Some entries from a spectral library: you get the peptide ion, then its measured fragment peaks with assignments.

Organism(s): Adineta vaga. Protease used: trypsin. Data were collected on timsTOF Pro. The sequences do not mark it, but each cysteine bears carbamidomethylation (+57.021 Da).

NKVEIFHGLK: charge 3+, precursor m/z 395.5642
209.0926 11
238.1540 10
285.1342 11 FH internal
290.1641 7
291.1660 7
308.1732 12 HGL internal
317.2160 38 y_3
324.2030 8 b_3-H2O
342.1547 11 FHG internal
342.2129 8 b_3
360.8806 9
361.2135 21
367.1999 12
370.1501 8
383.2157 8
384.5496 6
385.2090 8
390.2185 13
398.2253 13
406.2264 6
411.2199 38
413.2370 17 y_7-H2O²⁺
420.2115 7
422.2429 7 y_7²⁺
452.2875 7
454.2290 8 b_4-NH3
454.2773 64 y_4
455.2379 37 IFHG internal
471.2572 33 b_4
472.2802 10
480.2842 23
481.2581 11
509.2502 8
527.2618 14 EIFH internal
532.3109 10
540.8146 11
541.3165 20
567.2630 7
567.3153 16 b_5-NH3
573.2938 7
583.3392 7
584.2798 12
584.3430 29 b_5
594.2712 8
598.3348 13
601.3463 100 y_5
601.3676 8
611.3331 9
626.3371 10
627.3325 7
627.3528 46
651.3580 6
669.3766 8
679.3484 9
696.3718 7
697.3663 18
714.3892 16 b_6-NH3
714.4318 53 y_6
715.3835 14
731.4014 9 b_6
811.4543 11
825.4559 19 y_7-H2O
835.4344 7
843.4752 69 y_7
Estimated confidence: 99%

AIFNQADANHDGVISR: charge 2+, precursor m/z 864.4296
246.1591 6
249.1018 7
262.1517 11 y_2
332.1964 8 b_3
375.2348 12 y_3
379.2078 6
390.1757 8 FNQ internal
429.1865 7
444.1914 9
446.2458 6 b_4
461.2168 7 FNQA internal
464.2233 6
531.2664 6
531.3237 33 y_5
534.7324 6
542.2596 6 y_10²⁺
557.2734 7 b_5-NH3
557.2847 6
574.3000 30 b_5
591.2956 7
609.2992 9
619.7734 20
628.3217 7
628.3391 7 y_6-H2O
633.2954 8 y_12-NH3²⁺
641.8101 20 y_12²⁺
645.3359 14 b_6
646.3503 47 y_6
676.3087 8
677.8182 7
690.3199 8 y_13-NH3²⁺
690.8311 7
698.8359 42 y_13²⁺
743.3329 6 b_7-NH3
760.3648 12 b_7
763.8494 35 y_14-NH3²⁺
772.3647 100 y_14²⁺
783.4078 24 y_7
785.4126 7
820.8970 8
829.4171 10
831.4015 7 b_8
834.3974 26
835.3851 6
841.7892 6
847.4108 9
855.4281 19 precursor-H2O²⁺
855.9193 86 precursor-NH3²⁺
855.9518 9
866.3582 6
866.3983 31
866.9276 12
897.4510 15 y_8
898.4660 8
968.4875 29 y_9
1082.5168 6 b_10
1083.5151 27 y_10
1084.5326 15
1154.5593 44 y_11
1155.5375 7
1198.5302 9
1282.6107 13 y_12
1354.6410 10
1396.6666 12 y_13
Estimated confidence: 99%

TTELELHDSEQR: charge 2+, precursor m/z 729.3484
203.1027 3 b_2
249.0979 5
266.1230 4
303.1791 10 y_2
314.1346 13 b_3-H2O
332.1465 10 b_3
344.1837 5 TEL internal
372.1809 4
385.1756 9
434.7443 3
442.7194 4 y_7²⁺
445.2318 7 b_4
498.2339 3 y_8-H2O²⁺
507.7394 5
516.2730 5
519.2544 23 y_4
521.2535 4
542.2900 6
546.2748 5 a_5
551.2908 4
556.2579 4 b_5-H2O
563.7809 12 y_9²⁺
564.2822 14 y_9²⁺+i
574.2736 13 b_5
587.3124 3
598.8319 4
598.8566 6
627.3109 3
628.3008 23 y_10²⁺
634.2805 33 y_5
653.8832 4
654.3747 4
659.3649 5 a_6
669.3442 5 b_6-H2O
677.3833 7
678.8254 8 y_11²⁺
679.3275 10 y_11²⁺+i
686.3777 9
687.3596 4 b_6
707.3373 5
713.8981 11
720.3454 23 precursor-H2O²⁺
722.4081 7
731.3743 5
731.4142 100
771.3386 60 y_6
776.4477 10
785.4454 3
824.4142 5 b_7
826.4249 3
834.4313 3
875.5250 4
884.4220 40 y_7
939.4457 3 b_8
940.4484 4 b_8+i
946.5584 9
1013.4654 27 y_8
1026.4717 4 b_9
1059.6433 3
1126.5485 7 y_9
1127.5552 8 y_9+i
1155.5197 3 b_10
1196.7059 11
1255.5908 7 y_10
Estimated confidence: 99%